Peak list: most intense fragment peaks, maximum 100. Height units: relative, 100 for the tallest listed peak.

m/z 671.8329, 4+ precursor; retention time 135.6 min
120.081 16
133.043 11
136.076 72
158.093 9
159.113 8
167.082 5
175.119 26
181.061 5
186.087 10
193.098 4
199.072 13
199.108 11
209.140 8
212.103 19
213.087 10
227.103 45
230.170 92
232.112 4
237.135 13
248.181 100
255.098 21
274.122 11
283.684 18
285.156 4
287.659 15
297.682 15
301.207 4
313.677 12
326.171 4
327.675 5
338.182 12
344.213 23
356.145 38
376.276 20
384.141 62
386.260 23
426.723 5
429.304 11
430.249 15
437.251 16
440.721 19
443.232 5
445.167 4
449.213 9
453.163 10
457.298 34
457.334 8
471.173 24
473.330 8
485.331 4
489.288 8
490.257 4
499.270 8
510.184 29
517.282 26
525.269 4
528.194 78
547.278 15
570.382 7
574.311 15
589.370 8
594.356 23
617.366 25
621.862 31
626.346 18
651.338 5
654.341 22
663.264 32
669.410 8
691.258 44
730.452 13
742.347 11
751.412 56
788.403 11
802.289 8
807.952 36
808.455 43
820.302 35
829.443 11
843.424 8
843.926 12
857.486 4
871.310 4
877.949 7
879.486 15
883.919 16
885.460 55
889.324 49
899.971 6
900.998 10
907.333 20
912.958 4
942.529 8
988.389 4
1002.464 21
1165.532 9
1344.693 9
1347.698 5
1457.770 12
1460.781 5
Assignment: (ac)-M(ox)EESGYESVLC(cam)VK(tmt)PDVHVYR - 0.90
Calculated mass: 2683.2825 Da
Mass error: +7.4 ppm
Bond coverage: 11 of 19
Protein's organism: Homo sapiens
Measured neutral mass: 2683.302 Da
Residues the ladder does not order: M1-E7, C11-V12, D15-V16
Fragment annotation: [(230.17, "intact tag"), (528.19, "b(5)-CH4SO"), (136.08, "imm(Y)"), (384.14, "b(3)-CH4SO"), (751.41, "y(10) 2+"), (885.46, "y(7)"), (691.26, "b(6)-CH4SO"), (808.46, "y(11) 2+ isotope"), (807.95, "y(11) 2+"), (820.30, "b(7)-CH4SO"), (621.86, "y(8) 2+"), (175.12, "y(1)"), (617.37, "internal-C(cam)VK(tmt)"), (471.17, "b(4)-CH4SO"), (255.10, "b(2)-CH4SO"), (907.33, "b(8)-CH4SO"), (437.25, "y(3)"), (287.66, "y(4) 2+"), (574.31, "y(4)"), (730.45, "internal-LC(cam)VK(tmt)"), (338.18, "y(2)"), (788.40, "y(6)"), (133.04, "imm(C(cam))"), (901.00, "y(13) 2+"), (158.09, "y(1)-NH3"), (449.21, "internal-PDVH"), (499.27, "internal-VHVY"), (669.41, "internal-VK(tmt)PD"), (443.23, "y(7) 2+"), (857.49, "y(12) 2+")]

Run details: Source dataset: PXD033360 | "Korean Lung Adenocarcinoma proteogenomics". The sample is from Homo sapiens. Recorded for this sample: material: lung tissue; clinical group: never-smoker lung adenocarcinoma without EGFR or ALK alteration; extract: tryptic peptides, high-pH reversed-phase fraction, global proteome; fraction: 24. The peptides come from proteins digested with trypsin. The instrument in this experiment was Q Exactive; ions were fragmented by HCD.